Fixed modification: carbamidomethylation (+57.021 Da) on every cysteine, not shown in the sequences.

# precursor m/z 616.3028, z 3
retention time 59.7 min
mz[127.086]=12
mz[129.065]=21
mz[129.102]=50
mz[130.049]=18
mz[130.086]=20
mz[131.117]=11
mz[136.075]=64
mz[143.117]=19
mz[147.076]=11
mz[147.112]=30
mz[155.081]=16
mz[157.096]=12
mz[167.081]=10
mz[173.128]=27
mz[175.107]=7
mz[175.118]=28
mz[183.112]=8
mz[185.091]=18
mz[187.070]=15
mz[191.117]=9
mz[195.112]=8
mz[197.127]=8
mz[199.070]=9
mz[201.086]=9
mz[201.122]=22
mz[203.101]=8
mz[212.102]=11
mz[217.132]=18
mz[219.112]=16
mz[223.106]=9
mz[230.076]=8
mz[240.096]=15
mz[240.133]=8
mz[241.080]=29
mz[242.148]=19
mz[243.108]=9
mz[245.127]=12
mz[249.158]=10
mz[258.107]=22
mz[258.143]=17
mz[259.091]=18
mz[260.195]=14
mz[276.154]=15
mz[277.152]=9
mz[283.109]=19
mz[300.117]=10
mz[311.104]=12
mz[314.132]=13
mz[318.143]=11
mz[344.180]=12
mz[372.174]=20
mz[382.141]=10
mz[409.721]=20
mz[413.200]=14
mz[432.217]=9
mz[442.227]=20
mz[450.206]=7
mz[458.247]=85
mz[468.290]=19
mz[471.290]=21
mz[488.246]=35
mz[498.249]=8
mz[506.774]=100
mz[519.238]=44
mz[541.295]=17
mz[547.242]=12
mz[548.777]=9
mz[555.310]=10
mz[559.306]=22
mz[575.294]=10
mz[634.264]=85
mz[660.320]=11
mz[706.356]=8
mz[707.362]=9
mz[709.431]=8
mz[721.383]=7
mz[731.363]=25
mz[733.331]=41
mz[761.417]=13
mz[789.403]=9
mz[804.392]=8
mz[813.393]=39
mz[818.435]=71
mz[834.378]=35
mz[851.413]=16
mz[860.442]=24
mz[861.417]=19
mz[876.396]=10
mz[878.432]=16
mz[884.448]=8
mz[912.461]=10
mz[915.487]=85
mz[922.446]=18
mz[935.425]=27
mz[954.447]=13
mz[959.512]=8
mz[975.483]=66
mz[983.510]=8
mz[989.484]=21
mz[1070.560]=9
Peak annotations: 129.102: y1-H2O | 130.049: b1 | 130.086: y1-NH3 | 147.112: y1 | 203.101: y3^2 | 230.076: DGG internal | 241.080: b2-H2O | 258.143: y2-H2O | 259.091: b2 | 276.154: y2 | 314.132: PSE internal | 344.180: a3 | 372.174: b3 | 413.200: PSEV internal | 442.227: KPSE internal | 498.249: b9-H2O^2 | 519.238: y5 | 548.777: b10-H2O^2 | 634.264: y6 | 733.331: y7 | 813.393: b7 | 834.378: y8 | 912.461: b8 | 935.425: y9
Best match: [Acetyl]-SEIKPSEVTTVDGGEEK (confident, 99%)
Modifications: acetylation on the N-terminus
Calculated monoisotopic mass: 1845.8844 Da
Mass error: +1.2 ppm
Explained intensity: 29%
Bonds covered: 12 of 16
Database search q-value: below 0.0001
Observed mass: 1845.887 Da
Residues the ladder does not order: K4-E7

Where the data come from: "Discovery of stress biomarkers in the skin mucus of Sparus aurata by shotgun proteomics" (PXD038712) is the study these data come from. The origin of the sample is Sparus aurata. Sample conditions: material: skin mucus; treatment: hypoxia. Enzymatic digestion was performed using trypsin. Measured on Q Exactive.